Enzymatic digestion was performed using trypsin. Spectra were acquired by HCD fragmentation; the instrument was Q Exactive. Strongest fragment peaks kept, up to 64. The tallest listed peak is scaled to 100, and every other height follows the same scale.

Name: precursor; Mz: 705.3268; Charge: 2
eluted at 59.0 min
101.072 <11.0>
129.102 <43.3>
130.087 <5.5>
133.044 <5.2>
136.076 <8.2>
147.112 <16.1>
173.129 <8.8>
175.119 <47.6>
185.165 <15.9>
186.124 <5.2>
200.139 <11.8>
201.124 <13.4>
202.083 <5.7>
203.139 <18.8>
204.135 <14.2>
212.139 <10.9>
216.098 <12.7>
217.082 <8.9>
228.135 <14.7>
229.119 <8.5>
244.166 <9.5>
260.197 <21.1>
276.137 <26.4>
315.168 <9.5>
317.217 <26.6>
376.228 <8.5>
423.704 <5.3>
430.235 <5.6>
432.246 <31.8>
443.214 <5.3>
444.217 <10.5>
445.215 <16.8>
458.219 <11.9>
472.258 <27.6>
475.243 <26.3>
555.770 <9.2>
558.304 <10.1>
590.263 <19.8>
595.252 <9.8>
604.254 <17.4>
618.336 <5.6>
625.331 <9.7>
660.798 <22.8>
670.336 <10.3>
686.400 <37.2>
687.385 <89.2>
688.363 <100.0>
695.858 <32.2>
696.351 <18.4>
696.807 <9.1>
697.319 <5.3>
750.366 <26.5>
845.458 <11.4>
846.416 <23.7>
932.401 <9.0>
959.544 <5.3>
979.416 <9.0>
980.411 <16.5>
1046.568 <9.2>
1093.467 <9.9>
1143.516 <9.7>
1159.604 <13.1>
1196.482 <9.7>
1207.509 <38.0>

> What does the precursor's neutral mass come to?
Neutral mass: 1408.639 Da; formula: (m/z − 1.00728) × 2.

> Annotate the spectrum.
y2 at 203.139 | b2 at 276.137 | b4 at 472.258 | b8^2+ at 423.704 | b10 at 1093.467 | b11 at 1207.509 | b11^2+ at 604.254 | b12^2+ at 660.798 | b2-CH4SO at 212.139 | b11-CH4SO at 1143.516 | b11-H2O^2+ at 595.252 | p-NH3^2+ at 696.807 | imm(C(cam)) at 133.044

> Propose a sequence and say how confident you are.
{"KM(+15.99)PVTTGDC(+57.02)SNIA": "firm, 98%"}

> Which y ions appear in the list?
y2.

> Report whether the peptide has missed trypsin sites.
1 missed: after K1.

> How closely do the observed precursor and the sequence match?
The deviation from the calculated m/z of 705.3236 is +4.5 ppm.

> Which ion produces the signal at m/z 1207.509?
The peak at m/z 1207.509 is the ion b11, which here means the first 11 residues (KMPVTTGDCSN), charge 1+.